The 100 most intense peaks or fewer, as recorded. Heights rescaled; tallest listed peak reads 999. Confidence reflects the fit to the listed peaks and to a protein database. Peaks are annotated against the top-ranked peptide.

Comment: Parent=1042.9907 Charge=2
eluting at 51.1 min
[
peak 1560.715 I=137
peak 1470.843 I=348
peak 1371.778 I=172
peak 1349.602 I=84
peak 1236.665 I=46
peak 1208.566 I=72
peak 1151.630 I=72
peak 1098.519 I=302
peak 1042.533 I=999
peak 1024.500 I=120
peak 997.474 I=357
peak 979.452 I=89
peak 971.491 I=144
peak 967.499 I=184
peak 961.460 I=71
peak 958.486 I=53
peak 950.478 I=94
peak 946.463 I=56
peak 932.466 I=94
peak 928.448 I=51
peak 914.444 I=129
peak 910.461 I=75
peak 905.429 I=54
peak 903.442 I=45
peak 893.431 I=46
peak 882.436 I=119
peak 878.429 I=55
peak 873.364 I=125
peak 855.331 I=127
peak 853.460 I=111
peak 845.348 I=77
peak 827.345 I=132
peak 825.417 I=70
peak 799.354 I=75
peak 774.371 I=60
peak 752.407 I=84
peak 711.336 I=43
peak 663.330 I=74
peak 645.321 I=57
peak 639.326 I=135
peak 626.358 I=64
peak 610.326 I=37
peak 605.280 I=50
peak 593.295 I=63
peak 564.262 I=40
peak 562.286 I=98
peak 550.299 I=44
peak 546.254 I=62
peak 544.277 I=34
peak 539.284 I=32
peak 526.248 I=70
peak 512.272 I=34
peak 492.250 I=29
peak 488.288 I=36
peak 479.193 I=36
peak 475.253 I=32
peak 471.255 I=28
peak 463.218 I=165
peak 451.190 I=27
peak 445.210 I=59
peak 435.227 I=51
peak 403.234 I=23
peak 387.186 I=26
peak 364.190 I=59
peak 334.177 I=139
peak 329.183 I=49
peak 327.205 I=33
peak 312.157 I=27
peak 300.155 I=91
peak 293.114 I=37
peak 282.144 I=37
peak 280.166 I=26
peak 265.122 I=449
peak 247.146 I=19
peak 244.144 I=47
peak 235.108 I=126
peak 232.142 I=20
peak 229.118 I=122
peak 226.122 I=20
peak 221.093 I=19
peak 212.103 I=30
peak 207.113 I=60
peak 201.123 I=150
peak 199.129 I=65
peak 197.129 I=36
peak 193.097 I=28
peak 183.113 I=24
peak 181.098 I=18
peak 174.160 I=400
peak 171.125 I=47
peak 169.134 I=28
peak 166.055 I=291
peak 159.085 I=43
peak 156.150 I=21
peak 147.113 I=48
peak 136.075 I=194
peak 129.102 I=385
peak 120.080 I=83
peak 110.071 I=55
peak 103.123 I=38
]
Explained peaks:
- 166.055: y1
- 265.122: y2
- 364.190: y3
- 435.227: y4
- 492.250: y5
- 593.295: y6
- 235.108: b2
- 334.177: b3
- 463.218: b4
- 562.286: b5
- 663.330: b6
- 201.123: y2-CH4SO
- 445.210: b4-H2O
- 544.277: b5-H2O
- 645.321: b6-H2O
- 774.371: b7-H2O
- 207.113: a2
- 327.205: internal GAVV
- 329.183: internal TGAV
- 475.253: internal FVEV
- 120.080: immonium F
Peptide call: SFVEVTEEGTEAAAATGAVVM[Oxidation] [almost certain]
Mods: oxidation on M21
Formula: C88H141N21O35S
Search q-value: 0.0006
Precursor neutral mass: 2083.967 Da
Termini: one end was not made by the enzyme
Residues whose order the peaks leave open: S1-F2, E7-A15

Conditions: Protein cleavage by trypsin.